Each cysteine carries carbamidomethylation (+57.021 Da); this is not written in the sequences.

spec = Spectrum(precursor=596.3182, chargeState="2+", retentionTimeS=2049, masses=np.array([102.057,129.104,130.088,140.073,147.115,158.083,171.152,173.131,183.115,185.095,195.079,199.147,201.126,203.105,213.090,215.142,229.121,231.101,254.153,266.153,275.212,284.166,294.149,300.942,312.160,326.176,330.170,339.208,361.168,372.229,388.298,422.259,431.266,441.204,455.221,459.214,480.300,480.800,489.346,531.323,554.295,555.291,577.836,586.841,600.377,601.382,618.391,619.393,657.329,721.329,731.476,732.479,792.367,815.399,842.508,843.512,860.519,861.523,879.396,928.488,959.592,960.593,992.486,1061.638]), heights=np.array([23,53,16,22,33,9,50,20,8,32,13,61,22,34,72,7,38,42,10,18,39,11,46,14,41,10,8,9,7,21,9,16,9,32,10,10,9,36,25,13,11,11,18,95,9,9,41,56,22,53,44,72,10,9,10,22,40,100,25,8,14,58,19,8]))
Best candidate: VVISAPASGDM[+15.9949]K via the M+1 peak
Confidence: fairly confident
Chemical formula: C50H87N13O18S | Bonds covered: 6 of 11 | Order not fixed by the main ion series: P6-D10
Identified fragments: y_1-H2O at 129.104, y_1-NH3 at 130.088, y_1 at 147.115, a_2 at 171.152, b_2 at 199.147, y_2 at 294.149, y_7^2+ at 361.168, y_7-CH4SO at 657.329, y_7 at 721.329, y_8 at 792.367, y_9-CH4SO at 815.399, y_9 at 879.396, y_10-CH4SO at 928.488, y_10 at 992.486
Probable co-eluting peptide: ETVEIETIKK [z=2] - b_2 at 231.101, y_2 at 275.212, b_3 at 330.170, y_3 at 388.298, b_4 at 459.214, y_4 at 489.346, y_5 at 618.391, y_6 at 731.476, y_7 at 860.519, y_8 at 959.592

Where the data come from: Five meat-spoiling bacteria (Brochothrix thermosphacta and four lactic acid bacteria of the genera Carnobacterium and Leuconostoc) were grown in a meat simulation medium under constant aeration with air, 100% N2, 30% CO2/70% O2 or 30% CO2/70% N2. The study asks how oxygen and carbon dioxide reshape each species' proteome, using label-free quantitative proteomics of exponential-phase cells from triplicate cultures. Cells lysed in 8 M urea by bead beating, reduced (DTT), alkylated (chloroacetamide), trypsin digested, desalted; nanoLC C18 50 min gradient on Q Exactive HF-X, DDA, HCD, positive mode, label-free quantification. Experimental condition: material: bacterial cells; medium: meat simulation medium; time: exponential growth phase. The digesting enzyme was trypsin. Peptides were fragmented with HCD and the spectra were recorded on Q Exactive HF-X.